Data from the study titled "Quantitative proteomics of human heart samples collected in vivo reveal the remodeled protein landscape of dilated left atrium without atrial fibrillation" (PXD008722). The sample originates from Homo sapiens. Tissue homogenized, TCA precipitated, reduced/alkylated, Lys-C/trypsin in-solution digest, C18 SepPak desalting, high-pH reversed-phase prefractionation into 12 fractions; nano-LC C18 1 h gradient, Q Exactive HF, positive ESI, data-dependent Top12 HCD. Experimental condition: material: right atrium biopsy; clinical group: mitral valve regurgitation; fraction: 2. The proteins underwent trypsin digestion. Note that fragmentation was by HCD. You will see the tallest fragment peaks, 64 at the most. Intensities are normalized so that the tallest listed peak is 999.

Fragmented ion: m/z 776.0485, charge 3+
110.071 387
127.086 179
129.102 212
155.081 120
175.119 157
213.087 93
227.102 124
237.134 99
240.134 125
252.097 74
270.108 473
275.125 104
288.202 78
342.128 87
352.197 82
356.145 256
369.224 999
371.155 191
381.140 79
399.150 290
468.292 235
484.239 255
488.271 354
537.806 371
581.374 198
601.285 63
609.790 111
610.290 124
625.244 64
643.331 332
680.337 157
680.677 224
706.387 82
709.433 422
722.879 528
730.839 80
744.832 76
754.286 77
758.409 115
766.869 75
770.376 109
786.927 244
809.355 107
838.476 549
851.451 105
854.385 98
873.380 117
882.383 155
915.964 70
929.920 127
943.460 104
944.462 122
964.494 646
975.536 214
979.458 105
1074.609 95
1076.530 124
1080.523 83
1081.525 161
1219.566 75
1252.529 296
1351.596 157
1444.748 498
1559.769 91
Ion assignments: {"immonium H": 110.07, "a2": 127.09, "b2": 155.08, "y1": 175.12, "int. PD": 213.09, "int. EP": 227.10, "int. VH": 237.13, "b3-H2O": 252.10, "b3": 270.11, "int. PDE": 342.13, "y3-NH3": 352.20, "int. EPE": 356.15, "y3": 369.22, "a4": 371.16, "b4-H2O": 381.14, "b4": 399.15, "y4": 468.29, "int. PEEK": 484.24, "y8++": 488.27, "y9++": 537.81, "y5": 581.37, "b6": 625.24, "y6": 709.43, "y13++": 722.88, "b14++": 744.83, "b7": 754.29, "precursor-NH3+++": 770.38, "y14++": 786.93, "b15++": 809.36, "y7": 838.48, "y15++": 851.45, "a8": 854.39, "b16++": 873.38, "b8": 882.38, "y16++": 915.96, "b17++": 929.92, "y17++": 964.49, "y8": 975.54, "b18++": 979.46, "y9": 1074.61, "b12": 1252.53, "b13": 1351.60, "y13": 1444.75}
Candidate sequences:
1. GPDEPEEKPASDVHEQLVPPR [very high]
PTMs: none
Molecular formula: C100H156N28O36
Precursor mass error: -0.0 ppm
Explained intensity: 79%
Backbone bonds with an ion: 15 of 20
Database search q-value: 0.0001
From protein: Obscurin (OBSCN, Q5VST9)
Position in protein: 5352-5372
Species: Homo sapiens
Precursor neutral mass: 2325.124 Da